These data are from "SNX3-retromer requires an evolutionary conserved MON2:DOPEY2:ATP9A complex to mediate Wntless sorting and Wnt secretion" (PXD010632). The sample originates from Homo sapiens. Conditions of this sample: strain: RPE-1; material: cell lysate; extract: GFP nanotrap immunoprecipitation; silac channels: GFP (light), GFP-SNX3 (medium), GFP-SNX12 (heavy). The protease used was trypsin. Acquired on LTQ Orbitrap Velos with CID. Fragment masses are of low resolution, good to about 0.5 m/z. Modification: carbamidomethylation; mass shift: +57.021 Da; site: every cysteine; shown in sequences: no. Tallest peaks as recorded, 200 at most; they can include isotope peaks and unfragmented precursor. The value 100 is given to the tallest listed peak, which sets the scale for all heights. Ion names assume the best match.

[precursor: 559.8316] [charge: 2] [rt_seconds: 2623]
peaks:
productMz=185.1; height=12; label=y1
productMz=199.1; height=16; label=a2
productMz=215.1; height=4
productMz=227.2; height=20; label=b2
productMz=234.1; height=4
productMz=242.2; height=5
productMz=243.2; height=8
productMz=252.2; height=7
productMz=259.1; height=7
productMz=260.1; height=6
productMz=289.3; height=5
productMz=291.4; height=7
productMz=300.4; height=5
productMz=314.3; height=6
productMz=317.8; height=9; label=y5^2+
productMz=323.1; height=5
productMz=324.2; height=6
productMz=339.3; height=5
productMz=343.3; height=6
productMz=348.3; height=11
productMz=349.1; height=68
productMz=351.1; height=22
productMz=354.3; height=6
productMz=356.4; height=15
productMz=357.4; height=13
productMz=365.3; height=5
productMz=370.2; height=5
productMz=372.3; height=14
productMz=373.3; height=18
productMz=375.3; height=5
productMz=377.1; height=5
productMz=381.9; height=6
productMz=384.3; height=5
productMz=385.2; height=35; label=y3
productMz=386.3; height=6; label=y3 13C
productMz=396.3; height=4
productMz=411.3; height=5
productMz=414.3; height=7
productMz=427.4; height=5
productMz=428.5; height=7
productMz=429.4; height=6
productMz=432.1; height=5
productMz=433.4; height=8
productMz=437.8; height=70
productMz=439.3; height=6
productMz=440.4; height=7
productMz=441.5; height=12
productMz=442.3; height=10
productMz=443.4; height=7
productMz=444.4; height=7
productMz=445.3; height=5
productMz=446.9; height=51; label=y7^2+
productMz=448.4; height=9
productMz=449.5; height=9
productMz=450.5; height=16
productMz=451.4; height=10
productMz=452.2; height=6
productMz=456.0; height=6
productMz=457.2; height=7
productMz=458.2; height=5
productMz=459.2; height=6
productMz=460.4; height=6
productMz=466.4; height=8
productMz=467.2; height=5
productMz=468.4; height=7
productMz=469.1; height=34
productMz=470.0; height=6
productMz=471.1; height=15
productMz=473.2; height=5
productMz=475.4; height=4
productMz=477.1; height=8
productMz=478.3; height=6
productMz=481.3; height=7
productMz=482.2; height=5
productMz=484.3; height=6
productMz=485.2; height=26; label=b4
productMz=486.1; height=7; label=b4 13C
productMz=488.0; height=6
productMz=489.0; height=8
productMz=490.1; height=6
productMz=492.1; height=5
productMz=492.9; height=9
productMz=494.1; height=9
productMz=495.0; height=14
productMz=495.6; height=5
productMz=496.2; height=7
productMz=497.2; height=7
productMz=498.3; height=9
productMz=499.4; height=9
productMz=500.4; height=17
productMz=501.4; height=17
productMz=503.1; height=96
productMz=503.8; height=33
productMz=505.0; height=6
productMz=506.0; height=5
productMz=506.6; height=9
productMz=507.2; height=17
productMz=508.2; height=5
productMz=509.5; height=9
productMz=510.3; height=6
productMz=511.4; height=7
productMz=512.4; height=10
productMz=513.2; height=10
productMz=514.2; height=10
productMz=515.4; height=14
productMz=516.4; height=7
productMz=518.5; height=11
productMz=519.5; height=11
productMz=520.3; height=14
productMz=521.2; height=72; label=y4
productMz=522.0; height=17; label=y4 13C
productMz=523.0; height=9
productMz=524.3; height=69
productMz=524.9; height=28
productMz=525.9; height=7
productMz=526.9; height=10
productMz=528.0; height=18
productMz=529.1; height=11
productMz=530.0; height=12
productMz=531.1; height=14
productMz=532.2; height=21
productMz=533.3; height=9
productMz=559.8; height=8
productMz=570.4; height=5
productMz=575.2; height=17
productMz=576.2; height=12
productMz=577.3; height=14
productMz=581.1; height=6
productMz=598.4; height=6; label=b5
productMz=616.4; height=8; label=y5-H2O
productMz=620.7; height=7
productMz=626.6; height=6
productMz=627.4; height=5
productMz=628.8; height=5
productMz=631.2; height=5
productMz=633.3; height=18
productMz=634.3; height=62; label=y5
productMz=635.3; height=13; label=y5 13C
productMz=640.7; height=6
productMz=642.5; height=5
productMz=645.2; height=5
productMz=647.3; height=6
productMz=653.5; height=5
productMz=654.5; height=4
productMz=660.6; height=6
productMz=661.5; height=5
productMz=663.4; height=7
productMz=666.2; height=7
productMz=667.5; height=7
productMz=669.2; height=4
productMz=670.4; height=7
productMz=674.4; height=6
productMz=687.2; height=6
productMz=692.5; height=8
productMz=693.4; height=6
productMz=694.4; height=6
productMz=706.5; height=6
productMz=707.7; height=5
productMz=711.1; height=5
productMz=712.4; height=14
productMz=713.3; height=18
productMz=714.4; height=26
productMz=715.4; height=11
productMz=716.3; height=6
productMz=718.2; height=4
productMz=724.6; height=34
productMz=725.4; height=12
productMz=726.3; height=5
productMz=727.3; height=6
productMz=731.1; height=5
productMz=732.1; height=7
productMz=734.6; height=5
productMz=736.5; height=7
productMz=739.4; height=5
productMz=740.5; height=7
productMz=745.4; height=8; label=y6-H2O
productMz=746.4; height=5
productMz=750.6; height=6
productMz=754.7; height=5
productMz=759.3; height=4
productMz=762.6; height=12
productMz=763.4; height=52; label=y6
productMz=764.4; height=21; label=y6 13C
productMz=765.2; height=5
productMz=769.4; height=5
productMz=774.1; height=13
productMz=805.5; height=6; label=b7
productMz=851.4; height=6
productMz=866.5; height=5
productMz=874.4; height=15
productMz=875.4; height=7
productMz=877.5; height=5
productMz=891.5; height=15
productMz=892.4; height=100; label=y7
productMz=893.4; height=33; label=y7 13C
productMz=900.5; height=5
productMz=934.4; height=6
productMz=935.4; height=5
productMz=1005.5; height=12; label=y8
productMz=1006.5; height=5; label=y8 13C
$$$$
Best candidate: ILEEIK[Label:13C(6)15N(2)]AER[Label:13C(6)15N(4)]
Certainty: 0.99
Mods: a heavy SILAC label on K6 and a heavy SILAC label on R9 | Calculated monoisotopic mass: 1117.6462 Da | Share of listed intensity explained: 25% | Bonds covered: 8 of 8 | Protein match: Protein spire homolog 1 (SPIRE1, Q08AE8) | Organism: Homo sapiens | Neutral mass: 1117.649 Da | Residues the ladder does not order: none